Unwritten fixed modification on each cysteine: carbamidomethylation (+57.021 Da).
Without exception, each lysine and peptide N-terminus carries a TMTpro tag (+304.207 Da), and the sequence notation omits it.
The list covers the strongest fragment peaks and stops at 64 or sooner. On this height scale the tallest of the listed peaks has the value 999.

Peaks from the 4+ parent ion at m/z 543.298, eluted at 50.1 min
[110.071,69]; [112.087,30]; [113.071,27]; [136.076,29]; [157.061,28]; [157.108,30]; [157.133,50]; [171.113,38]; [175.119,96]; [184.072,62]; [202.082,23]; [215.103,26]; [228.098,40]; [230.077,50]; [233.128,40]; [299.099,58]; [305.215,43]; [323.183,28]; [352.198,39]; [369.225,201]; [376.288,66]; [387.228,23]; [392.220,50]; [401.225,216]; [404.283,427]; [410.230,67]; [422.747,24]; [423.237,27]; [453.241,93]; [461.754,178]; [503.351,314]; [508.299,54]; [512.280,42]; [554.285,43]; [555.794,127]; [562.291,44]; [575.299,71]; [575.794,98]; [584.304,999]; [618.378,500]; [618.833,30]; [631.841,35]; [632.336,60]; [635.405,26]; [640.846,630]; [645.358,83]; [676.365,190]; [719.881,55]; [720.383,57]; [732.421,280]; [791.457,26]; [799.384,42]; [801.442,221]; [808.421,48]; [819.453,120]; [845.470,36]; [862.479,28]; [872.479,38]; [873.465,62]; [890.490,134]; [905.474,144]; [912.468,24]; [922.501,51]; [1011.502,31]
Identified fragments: 175.119 -> y1; 369.225 -> y3; 922.501 -> y7; 461.754 -> y7^2; 512.280 -> y8^2; 555.794 -> y9^2; 584.304 -> y10^2; 640.846 -> y11^2; 676.365 -> y12^2; 719.881 -> y13^2; 404.283 -> b1; 503.351 -> b2; 618.378 -> b3; 732.421 -> b4; 819.453 -> b5; 890.490 -> b6; 157.108 -> y1-18; 352.198 -> y3-17; 508.299 -> y4-17; 645.358 -> y5-17; 323.183 -> y5-17^2; 808.421 -> y6-17; 905.474 -> y7-17; 453.241 -> y7-17^2; 575.299 -> y10-18^2; 575.794 -> y10-17^2; 631.841 -> y11-18^2; 632.336 -> y11-17^2; 801.442 -> b5-18; 872.479 -> b6-18; 873.465 -> b6-17; 376.288 -> a1; 791.457 -> a5; 171.113 -> int(LG); 184.072 -> int(NS-18); 202.082 -> int(NS); 215.103 -> int(VD); 230.077 -> int(DN); 554.285 -> int(PYHR); 110.071 -> H immonium; 112.087 -> R-17 immonium; 136.076 -> Y immonium; 305.215 -> intact tag; 720.383 -> y13^2 13C
Plausible peptides:
#1 VVDNSALGSTPYHRPPR (prob. 99%)
PTMs: only the fixed ones; Formula: C89[13C]7H153N27[15N]2O28; Theoretical neutral mass: 2169.1615 Da; Backbone bonds with an ion: 12 of 16; Protein: Large ribosomal subunit protein uL14m (Mrpl14, Q9D1I6); Position in protein: 40-56; Taxon: Mus musculus; Neutral mass: 2169.163 Da; Residues the ladder does not order: P11-R14

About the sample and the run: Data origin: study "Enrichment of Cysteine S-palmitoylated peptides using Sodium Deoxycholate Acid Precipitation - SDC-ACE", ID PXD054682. Species listed for the study: Acyrthosiphon pisum and Mus musculus. Experimental condition: material: tissue membrane protein fraction (pooled TMT mix of six tissues); tmt channels: kidney, heart, brain, liver, brown adipose tissue, white adipose tissue (2 replicates each), tissue mixture; extract: SDC-ACE enriched de-palmitoylated peptides; method: TMTpro labelling, high pH RP fractionation, Orbitrap Exploris 480, HCD; fraction: high pH fraction 05. Digestion: trypsin. The fragments were produced by HCD.